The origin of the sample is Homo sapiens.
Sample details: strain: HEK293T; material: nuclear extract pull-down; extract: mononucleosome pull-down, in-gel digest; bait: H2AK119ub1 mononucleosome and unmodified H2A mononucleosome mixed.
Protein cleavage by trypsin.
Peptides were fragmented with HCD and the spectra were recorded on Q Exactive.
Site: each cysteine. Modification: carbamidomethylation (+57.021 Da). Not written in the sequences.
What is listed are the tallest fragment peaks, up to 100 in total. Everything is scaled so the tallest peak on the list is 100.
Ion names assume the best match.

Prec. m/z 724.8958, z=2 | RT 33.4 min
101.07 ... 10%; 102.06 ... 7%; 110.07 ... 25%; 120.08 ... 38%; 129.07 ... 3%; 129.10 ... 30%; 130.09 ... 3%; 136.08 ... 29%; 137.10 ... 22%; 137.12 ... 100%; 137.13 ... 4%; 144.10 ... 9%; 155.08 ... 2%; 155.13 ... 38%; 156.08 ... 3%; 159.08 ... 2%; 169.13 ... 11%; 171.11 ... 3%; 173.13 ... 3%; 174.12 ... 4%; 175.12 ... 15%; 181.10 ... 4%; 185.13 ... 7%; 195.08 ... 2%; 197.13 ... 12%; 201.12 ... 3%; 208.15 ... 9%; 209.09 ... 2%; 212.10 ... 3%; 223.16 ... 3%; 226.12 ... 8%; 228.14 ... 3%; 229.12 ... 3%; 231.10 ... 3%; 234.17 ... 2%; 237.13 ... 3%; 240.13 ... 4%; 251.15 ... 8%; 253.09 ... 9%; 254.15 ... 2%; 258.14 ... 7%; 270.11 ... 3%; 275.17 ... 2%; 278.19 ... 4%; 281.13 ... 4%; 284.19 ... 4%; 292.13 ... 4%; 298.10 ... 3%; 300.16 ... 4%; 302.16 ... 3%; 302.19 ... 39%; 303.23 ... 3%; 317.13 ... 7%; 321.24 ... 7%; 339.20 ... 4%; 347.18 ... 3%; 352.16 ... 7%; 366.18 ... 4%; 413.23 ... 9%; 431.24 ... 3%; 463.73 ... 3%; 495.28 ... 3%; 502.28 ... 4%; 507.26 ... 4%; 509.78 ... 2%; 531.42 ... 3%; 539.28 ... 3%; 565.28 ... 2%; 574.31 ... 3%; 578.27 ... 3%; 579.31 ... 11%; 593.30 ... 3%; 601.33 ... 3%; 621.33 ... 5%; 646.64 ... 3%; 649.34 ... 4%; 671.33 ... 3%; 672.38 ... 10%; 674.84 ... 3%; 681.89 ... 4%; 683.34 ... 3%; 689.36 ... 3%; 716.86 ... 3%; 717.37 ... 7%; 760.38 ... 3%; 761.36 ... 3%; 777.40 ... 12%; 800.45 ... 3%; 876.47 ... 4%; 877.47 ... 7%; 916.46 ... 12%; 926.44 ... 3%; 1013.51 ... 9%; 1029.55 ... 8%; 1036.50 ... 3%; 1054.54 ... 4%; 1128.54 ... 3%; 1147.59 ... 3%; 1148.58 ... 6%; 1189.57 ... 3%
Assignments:
101.07  Imm-Q
102.06  Imm-E
110.07  Imm-H
120.08  Imm-F
137.12  y1-H2O
155.13  y1
208.15  b2
284.19  y2-H2O
302.19  y2
303.23  b3-H2O
321.24  b3
352.16  DHV internal
366.18  LDH internal
413.23  y3-H2O
431.24  y3
502.28  y4
507.26  y8++
509.78  b9++
574.31  b10++
621.33  y10++
649.34  y5
672.38  b6
760.38  y6-NH3
777.40  y6
800.45  b7
876.47  y7
1013.51  y8
1128.54  y9
1147.59  b10
ID: AK[Label:13C(6)15N(2)]LDHVQFAEFK[Label:13C(6)15N(2)], probability 0.99
PTMs: a heavy SILAC label on K2 and a heavy SILAC label on K12 | Chemical formula: C55[13C]12H101N13[15N]4O18 | Calculated mass: 1447.7794 Da | Precursor mass error: -1.7 ppm | Explained intensity: 49% | Bond coverage: 10 of 11 | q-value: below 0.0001 | Source protein: Lysine-specific demethylase RSBN1L (RSBN1L, Q6PCB5) | Species: Homo sapiens | Neutral mass: 1447.777 Da | Residues whose order the peaks leave open: A1-K2